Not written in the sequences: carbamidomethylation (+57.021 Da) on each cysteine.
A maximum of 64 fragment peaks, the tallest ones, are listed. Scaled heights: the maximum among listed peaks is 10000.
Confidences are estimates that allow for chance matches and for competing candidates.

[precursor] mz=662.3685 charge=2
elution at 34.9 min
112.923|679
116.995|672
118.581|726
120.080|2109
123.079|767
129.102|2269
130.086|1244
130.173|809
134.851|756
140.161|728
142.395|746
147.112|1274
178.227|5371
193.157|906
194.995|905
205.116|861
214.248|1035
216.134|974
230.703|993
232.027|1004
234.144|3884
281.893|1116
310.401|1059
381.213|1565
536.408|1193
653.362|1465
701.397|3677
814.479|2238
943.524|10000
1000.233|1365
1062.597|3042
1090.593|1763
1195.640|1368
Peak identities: 147.112 (y1), 234.144 (y2), 381.213 (y3), 701.397 (b5), 814.479 (b6), 943.524 (b7), 1090.593 (b8), 129.102 (y1-H2O), 130.086 (y1-NH3), 216.134 (y2-H2O), 1062.597 (a8), 653.362 (parent-H2O++), 120.080 (imm. F)
Candidate: (ac)-FRELIIEFSK (confidence 0.70) / another sequence or form (confidence 0.30)
Measured neutral mass: 1322.722 Da

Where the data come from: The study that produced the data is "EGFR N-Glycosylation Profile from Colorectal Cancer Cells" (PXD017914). The sample was taken from Homo sapiens. Recorded for this sample: material: EGFR immunoprecipitate from colorectal cancer cells (in-gel digest); extract: EGFR immunoprecipitation, ~170 kDa gel band. Peptides were generated by digestion with trypsin. Instrument: Orbitrap Fusion; fragmentation: HCD.